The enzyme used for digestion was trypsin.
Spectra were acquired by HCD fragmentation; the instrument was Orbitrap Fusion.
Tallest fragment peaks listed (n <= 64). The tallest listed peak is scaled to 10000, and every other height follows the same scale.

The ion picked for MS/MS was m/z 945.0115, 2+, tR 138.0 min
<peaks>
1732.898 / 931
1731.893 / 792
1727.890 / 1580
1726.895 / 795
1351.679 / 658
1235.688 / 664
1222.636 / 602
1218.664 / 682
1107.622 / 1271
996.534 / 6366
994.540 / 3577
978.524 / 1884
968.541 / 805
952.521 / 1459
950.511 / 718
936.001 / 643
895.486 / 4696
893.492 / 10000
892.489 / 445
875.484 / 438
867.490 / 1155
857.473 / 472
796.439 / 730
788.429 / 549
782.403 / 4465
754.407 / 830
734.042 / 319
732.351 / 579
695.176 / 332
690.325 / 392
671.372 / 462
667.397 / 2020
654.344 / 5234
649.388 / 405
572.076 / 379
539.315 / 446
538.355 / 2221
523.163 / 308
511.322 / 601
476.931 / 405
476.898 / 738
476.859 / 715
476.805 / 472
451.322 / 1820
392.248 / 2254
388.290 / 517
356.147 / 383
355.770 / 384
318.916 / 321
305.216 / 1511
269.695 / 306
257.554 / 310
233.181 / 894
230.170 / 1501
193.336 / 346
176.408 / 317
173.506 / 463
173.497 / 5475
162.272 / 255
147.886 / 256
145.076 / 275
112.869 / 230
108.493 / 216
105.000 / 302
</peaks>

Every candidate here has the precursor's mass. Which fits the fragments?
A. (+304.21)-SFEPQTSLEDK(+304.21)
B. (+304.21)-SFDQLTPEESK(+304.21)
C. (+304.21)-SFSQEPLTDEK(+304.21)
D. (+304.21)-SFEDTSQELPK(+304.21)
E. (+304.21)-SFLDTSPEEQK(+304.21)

Answer: B ((+304.21)-SFDQLTPEESK(+304.21)). Number of matched b and y ions: 4 for A, 16 for B, 5 for C, 3 for D and 3 for E.

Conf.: 0.99
Peak labels: {"305.22": "whole tag", "356.15": "int(PEE)", "392.25": "b1", "451.32": "y1", "511.32": "a2", "538.36": "y2", "539.32": "b2", "649.39": "y3-H2O", "654.34": "b3", "667.40": "y3", "754.41": "a4", "782.40": "b4", "796.44": "y4", "867.49": "a5", "875.48": "y5-H2O", "893.49": "y5", "895.49": "b5", "936.00": "precursor-H2O++", "968.54": "a6", "978.52": "b6-H2O", "994.54": "y6", "996.53": "b6", "1107.62": "y7", "1218.66": "y8-NH3", "1222.64": "b8", "1235.69": "y8", "1351.68": "b9"}